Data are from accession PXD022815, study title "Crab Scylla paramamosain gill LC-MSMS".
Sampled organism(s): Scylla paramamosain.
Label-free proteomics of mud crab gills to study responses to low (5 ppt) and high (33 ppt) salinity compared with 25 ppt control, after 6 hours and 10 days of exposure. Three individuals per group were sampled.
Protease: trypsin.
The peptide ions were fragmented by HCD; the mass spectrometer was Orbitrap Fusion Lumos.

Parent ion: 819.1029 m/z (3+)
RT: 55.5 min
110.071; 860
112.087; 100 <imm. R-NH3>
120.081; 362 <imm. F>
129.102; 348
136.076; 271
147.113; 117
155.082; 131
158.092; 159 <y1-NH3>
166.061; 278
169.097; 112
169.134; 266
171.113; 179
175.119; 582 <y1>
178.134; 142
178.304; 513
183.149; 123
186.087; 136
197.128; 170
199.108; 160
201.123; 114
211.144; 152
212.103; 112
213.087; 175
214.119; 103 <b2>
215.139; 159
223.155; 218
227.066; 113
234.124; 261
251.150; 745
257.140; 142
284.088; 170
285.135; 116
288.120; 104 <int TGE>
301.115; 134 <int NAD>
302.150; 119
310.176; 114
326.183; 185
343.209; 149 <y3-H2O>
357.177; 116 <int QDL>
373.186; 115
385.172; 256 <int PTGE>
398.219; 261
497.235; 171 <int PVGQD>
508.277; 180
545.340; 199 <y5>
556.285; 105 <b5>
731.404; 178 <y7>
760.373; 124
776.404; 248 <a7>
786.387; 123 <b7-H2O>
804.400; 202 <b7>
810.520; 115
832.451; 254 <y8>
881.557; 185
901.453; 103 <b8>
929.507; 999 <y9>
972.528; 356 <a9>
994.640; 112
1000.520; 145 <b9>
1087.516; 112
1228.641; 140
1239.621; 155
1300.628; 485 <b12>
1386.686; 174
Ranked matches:
#1 VNADRFTPVGQDLIPTGELASVR | confident
Mods: none
Elemental formula: C107H175N31O35
Calculated mass: 2454.2867 Da
Precursor error: +0.1 ppm
Protein match: Aldose 1-epimerase (O3P69_010438, A0AAW0TVN7)